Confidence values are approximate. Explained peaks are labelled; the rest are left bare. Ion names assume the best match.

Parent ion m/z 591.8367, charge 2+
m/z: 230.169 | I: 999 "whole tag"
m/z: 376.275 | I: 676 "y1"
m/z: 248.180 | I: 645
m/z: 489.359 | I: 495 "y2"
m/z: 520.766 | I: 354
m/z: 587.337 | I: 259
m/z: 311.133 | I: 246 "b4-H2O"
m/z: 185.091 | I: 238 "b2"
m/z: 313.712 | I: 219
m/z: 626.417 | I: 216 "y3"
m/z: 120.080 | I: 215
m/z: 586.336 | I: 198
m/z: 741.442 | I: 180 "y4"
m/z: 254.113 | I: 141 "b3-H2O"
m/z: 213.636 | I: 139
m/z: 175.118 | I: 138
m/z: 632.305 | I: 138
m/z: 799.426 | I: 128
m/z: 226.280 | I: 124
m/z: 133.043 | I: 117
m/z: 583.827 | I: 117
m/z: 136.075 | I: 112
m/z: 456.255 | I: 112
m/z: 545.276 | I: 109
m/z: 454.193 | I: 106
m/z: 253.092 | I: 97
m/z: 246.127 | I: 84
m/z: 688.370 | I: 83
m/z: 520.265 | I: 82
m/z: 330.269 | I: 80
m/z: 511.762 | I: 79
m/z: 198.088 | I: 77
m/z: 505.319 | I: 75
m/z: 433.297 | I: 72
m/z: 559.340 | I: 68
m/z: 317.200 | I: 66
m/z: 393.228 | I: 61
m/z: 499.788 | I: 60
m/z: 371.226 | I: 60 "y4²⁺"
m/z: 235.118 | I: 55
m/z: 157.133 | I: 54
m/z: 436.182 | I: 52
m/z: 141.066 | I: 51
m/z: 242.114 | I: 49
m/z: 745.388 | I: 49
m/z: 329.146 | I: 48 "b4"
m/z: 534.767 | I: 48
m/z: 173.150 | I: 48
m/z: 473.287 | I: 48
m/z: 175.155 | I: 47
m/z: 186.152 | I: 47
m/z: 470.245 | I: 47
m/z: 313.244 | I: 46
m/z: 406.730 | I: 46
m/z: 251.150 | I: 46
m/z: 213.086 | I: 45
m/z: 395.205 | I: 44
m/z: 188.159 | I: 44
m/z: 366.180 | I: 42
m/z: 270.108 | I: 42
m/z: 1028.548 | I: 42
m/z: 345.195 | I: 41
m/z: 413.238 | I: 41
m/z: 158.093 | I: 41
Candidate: (ac)-AASGLDHLK(tmt) (99%)
Elemental formula: C49[13C]4H88N13[15N]O16
Monoisotopic mass: 1181.6607 Da
Share of listed intensity explained: 38%
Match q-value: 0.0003
Organism: Homo sapiens
Observed mass: 1181.659 Da
Order not shown by the fragments: A1-A2, S3-G4

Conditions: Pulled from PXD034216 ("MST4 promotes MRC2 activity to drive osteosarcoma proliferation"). The analysed material came from Homo sapiens. Sample details: strain: SaOS-2; material: osteosarcoma cells; tmt mix: MST4 overexpression and empty vector control, three replicates each. Protease used: trypsin. Peptides were fragmented with HCD and the spectra were recorded on Orbitrap Fusion.